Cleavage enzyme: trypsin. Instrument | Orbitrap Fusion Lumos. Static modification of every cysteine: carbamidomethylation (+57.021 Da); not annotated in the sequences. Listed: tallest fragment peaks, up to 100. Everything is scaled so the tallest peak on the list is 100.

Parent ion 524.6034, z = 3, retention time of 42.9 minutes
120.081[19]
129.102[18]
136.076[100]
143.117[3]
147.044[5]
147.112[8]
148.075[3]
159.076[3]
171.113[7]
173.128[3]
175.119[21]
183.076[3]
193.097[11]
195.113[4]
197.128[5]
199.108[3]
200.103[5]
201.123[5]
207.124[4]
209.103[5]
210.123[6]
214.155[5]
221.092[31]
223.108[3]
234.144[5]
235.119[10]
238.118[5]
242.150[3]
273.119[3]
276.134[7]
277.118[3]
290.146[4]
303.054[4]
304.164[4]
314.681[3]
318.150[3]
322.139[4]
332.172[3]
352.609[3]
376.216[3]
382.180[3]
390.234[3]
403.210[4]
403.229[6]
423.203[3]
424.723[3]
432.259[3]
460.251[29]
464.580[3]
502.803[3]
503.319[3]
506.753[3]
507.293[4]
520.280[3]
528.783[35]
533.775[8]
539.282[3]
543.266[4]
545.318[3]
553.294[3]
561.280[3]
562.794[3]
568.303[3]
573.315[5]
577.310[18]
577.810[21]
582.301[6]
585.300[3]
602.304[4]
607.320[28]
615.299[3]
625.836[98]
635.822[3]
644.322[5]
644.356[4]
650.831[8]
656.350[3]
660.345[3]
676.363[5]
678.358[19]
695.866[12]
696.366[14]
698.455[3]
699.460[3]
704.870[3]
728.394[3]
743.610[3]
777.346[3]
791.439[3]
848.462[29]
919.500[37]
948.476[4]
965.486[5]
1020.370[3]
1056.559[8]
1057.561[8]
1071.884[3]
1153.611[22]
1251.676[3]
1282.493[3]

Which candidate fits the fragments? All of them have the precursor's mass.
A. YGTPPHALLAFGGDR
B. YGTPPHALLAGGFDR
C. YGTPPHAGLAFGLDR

Candidate C. Compare the matched b and y ions: 15 for A, 16 for B and 20 for C.

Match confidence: 0.99
Interpreted peaks: F immonium at 120.08, Y immonium at 136.08, internal GL-CO at 143.12, internal GT at 159.08, internal GL at 171.11, y1 at 175.12, a2 at 193.10, internal PP at 195.11, internal TP at 199.11, internal PH-CO at 207.12, internal HA at 209.10, b2 at 221.09, internal PH at 235.12, internal AGL at 242.15, y2-NH3 at 273.12, internal AFG at 276.13, y2 at 290.15, y5 2+ at 304.16, b6-H2O 2+ at 318.15, b3 at 322.14, internal PPH at 332.17, b8-H2O 2+ at 382.18, internal PPHA at 403.21, y3 at 403.23, y4 at 460.25, y10 2+ at 528.78, y11-H2O 2+ at 568.30, internal PPHAGL at 573.32, y11 2+ at 577.31, y11 2+ isotope at 577.81, y5 at 607.32, y12 2+ at 625.84, y6-H2O at 660.35, y13 2+ at 676.36, y6 at 678.36, y14-H2O 2+ at 695.87, y14-H2O 2+ isotope at 696.37, y14 2+ at 704.87, y7 at 791.44, y8 at 848.46, y9 at 919.50, b10 at 965.49, y10 at 1056.56, y10 isotope at 1057.56, y11 at 1153.61